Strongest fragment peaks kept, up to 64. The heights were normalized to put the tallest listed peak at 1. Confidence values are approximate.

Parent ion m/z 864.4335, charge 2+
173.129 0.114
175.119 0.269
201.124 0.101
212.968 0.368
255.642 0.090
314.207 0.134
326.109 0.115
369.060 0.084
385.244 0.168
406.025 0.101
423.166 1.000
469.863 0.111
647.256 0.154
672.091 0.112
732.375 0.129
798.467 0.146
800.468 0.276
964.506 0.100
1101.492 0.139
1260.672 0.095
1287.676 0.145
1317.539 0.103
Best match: SLLALEAFHVSHPC[+47.9847]R [90%]
PTMs: trioxidation on C14 | Molecular formula: C75H118N22O23S | Theoretical neutral mass: 1726.8461 Da | Error: +3.7 ppm | Bonds covered: 8 of 14 | Protein: Maleylacetoacetate isomerase (GSTZ1, A0AAA9TXU3) | Precursor neutral mass: 1726.852 Da | Order not fixed by the main ion series: S1-L2, L5-E6, A7-V10, S11-H12
Explained peaks:
- y3+, 423.166
- y1+, 175.119
- b4+, 385.244
- y5+, 647.256
- b12-H2O+, 1287.676
- y9+, 1101.492
- b3+, 314.207
- y2+, 326.109
- a2+, 173.129
- b2+, 201.124

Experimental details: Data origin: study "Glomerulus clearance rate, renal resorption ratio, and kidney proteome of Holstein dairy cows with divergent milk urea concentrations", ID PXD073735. Organism of origin: Bos taurus. Sample details: strain: German Holstein; material: kidney cortex and medulla; medium: total mixed ration, 15% crude protein. Peptides were produced with trypsin as the protease. Analysis was carried out on Q Exactive HF.